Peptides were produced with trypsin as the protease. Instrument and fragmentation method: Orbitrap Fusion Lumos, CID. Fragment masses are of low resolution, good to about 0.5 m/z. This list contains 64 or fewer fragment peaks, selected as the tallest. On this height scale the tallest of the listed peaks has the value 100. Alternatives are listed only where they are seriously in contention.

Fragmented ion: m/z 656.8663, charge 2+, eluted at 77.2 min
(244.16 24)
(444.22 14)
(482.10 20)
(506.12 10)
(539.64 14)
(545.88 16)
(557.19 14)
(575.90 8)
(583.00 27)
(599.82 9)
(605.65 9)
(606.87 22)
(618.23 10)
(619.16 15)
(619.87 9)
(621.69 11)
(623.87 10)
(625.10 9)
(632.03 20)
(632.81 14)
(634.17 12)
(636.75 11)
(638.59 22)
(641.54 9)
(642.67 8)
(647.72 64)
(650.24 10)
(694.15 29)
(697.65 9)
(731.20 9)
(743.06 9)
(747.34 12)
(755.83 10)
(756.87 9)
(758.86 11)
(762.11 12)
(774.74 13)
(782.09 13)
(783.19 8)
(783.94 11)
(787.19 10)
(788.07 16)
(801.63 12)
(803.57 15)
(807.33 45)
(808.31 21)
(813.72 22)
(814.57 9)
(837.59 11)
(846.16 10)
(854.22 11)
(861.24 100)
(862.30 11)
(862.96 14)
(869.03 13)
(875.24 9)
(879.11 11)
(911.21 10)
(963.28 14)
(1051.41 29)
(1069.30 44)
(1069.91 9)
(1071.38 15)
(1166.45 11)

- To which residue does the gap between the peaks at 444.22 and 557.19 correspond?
  The interval measures 112.97 and matches leucine or isoleucine (L/I), residue mass 113.08.

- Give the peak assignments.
  * 244.16 = y2
* 444.22 = y4
* 557.19 = y5
* 694.15 = y6
* 807.33 = y7
* 963.28 = y9
* 539.64 = y10²⁺
* 506.12 = b5
* 619.16 = b6
* 1069.30 = b10
* 1166.45 = b11
* 1051.41 = b10-H2O
* 647.72 = prec-H2O²⁺
* 808.31 = y7 iso1

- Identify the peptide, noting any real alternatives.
  1. FSDGVLHLSIPK (99%)

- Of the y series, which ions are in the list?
  y2, y4, y5, y6, y7, y9 and y10.

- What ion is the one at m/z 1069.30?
  You are looking at b10 at m/z 1069.30, which corresponds to the first 10 residues (FSDGVLHLSI), charge 1+.